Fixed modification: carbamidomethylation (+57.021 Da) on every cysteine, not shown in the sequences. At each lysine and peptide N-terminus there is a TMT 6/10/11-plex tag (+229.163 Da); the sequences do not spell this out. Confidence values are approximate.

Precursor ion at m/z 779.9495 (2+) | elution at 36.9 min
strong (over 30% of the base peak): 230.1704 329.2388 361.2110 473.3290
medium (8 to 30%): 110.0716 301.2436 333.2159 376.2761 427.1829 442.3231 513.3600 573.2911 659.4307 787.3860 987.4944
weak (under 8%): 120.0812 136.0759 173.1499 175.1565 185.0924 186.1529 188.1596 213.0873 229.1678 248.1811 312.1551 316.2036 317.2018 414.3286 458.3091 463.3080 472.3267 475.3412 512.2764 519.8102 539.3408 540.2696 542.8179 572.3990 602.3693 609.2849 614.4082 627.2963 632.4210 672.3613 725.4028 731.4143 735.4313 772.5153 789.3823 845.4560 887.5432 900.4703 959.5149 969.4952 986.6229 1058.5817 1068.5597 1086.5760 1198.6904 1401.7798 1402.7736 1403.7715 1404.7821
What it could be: {"MPDVDISVPK": "99%"}
Modified residues: only the fixed ones
Monoisotopic mass: 1557.8842 Da
Mass error: +0.2 ppm
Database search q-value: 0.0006
Source protein: Neuroblast differentiation-associated protein AHNAK (AHNAK, Q09666)
Order not fixed by the main ion series: P2-D3
What each peak is: 376.28 = y1 +K | 473.33 = y2 +P | 572.40 = y3 +V | 659.43 = y4 +S | 772.52 = y5 +I | 887.54 = y6 +D | 1198.69 = y9 +PDV | 361.21 = b1 +M | 573.29 = b3 +PD | 672.36 = b4 +V | 787.39 = b5 +D | 900.47 = b6 +I | 987.49 = b7 +S | 1086.58 = b8 +V | 969.50 = b7-H2O | 1068.56 = b8-H2O | 333.22 = a1 | 959.51 = a7 | 1058.58 = a8 | 185.09 = int. PD-CO | 213.09 = int. PD | 312.16 = int. PDV | 427.18 = int. PDVD | 540.27 = int. PDVDI | 627.30 = int. PDVDIS | 230.17 = intact tag

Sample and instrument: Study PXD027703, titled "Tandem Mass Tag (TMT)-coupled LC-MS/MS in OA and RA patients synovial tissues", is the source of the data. The sample comes from Homo sapiens. The sample: run type: fraction series; material: synovial tissue; mixed groups: rheumatoid arthritis pools and osteoarthritis pools; extract: high pH reversed-phase peptide fraction. The digesting enzyme was trypsin. Mass spectrometer Q Exactive, fragmentation HCD.